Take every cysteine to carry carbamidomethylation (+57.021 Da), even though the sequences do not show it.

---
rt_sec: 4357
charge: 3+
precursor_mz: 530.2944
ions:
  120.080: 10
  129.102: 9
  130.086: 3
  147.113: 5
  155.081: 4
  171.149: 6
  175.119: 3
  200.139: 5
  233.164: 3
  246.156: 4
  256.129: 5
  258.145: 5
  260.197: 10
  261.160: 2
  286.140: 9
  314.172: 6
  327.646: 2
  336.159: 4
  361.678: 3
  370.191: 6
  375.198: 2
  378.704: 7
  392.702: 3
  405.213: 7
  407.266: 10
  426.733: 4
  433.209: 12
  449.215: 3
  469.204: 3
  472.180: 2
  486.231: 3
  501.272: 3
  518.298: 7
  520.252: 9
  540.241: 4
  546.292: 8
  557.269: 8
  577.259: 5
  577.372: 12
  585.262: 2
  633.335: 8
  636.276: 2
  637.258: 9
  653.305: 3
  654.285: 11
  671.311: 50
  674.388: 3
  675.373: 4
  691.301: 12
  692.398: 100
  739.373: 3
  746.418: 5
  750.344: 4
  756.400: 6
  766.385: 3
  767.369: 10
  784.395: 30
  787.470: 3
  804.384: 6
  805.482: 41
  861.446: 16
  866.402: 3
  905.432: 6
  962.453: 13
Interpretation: AKDNGANIIN(deam)GLFLK
Confidence: very high
Other contenders: none found
Chemical formula: C71H117N19O22 | Mass error: -0.4 ppm | Matched intensity: 66% | Backbone bonds with an ion: 10 of 14 | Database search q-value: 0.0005 | Protein match: Geranylgeranyl diphosphate reductase, chloroplastic (KIW84_041657, A0A9D4XD85) | Protein positions: 153-167 | Organism: Pisum sativum | Neutral mass: 1587.861 Da | Order not shown by the fragments: A1-K2, D3-G5, G11-L12
Annotation: 120.080 -> imm F, 129.102 -> y1-H2O, 130.086 -> y1-NH3, 147.113 -> y1, 200.139 -> b2, 233.164 -> LF-CO internal, 260.197 -> y2, 261.160 -> LF internal, 286.140 -> IN(deam)G internal, 327.646 -> b7-NH3++, 336.159 -> b7++, 392.702 -> b8++, 407.266 -> y3, 433.209 -> N(deam)GLF internal, 469.204 -> b5-NH3, 486.231 -> b5, 540.241 -> b6-NH3, 557.269 -> b6, 577.372 -> y5, 653.305 -> b7-H2O, 654.285 -> b7-NH3, 671.311 -> b7, 675.373 -> y6-NH3, 692.398 -> y6, 756.400 -> a8, 766.385 -> b8-H2O, 767.369 -> b8-NH3, 784.395 -> b8, 805.482 -> y7

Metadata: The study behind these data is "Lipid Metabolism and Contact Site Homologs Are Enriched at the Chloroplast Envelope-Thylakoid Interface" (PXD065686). Sample from Lathyrus oleraceus. Experimental condition: material: chloroplast membrane fraction; extract: sucrose gradient membrane fraction, in-gel tryptic digest. Digested with trypsin. The instrument used was Orbitrap Eclipse.